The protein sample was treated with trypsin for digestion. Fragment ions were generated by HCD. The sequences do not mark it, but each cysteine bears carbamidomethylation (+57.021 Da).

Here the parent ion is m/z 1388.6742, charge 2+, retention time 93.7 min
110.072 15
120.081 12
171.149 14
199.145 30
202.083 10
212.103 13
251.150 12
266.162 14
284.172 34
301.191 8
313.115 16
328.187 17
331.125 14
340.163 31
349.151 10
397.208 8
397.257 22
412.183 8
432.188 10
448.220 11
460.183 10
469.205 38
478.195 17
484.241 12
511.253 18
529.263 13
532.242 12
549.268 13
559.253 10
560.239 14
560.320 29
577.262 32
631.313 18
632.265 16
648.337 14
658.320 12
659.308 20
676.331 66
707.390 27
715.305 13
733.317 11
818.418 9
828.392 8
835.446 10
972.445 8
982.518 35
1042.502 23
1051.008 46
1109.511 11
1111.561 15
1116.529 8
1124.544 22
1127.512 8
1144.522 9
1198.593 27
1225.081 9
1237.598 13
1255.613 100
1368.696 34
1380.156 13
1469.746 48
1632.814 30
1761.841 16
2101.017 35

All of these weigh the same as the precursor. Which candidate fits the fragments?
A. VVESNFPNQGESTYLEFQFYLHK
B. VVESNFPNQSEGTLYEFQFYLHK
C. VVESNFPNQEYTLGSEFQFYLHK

C
Matching the b and y ions to the spectrum gives 16 for A, 16 for B and 22 for C.

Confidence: 99%
Peak labels: 284.17 is y2 | 397.26 is y3 | 560.32 is y4 | 707.39 is y5 | 835.45 is y6 | 982.52 is y7 | 1111.56 is y8 | 1198.59 is y9 | 1255.61 is y10 | 1368.70 is y11 | 1469.75 is y12 | 1632.81 is y13 | 1761.84 is y14 | 2101.02 is y17 | 1051.01 is y17^2 | 1124.54 is y18^2 | 1225.08 is y20^2 | 199.15 is b2 | 328.19 is b3 | 529.26 is b5 | 676.33 is b6 | 1144.52 is b10 | 266.16 is y2-H2O | 818.42 is y6-NH3 | 1237.60 is y10-H2O | 1042.50 is y17-NH3^2 | 397.21 is b4-H2O | 511.25 is b5-H2O | 658.32 is b6-H2O | 659.31 is b6-NH3 | 1127.51 is b10-NH3 | 171.15 is a2 | 648.34 is a6 | 1116.53 is a10 | 1380.16 is parent-NH3^2 | 202.08 is internal-SN | 212.10 is internal-PN | 251.15 is internal-LH | 313.12 is internal-ESN-H2O | 331.13 is internal-ESN | 340.16 is internal-PNQ | 349.15 is internal-SNF | 469.21 is internal-PNQE | 478.20 is internal-ESNF | 632.27 is internal-PNQEY | 733.32 is internal-PNQEYT | 110.07 is immonium H | 120.08 is immonium F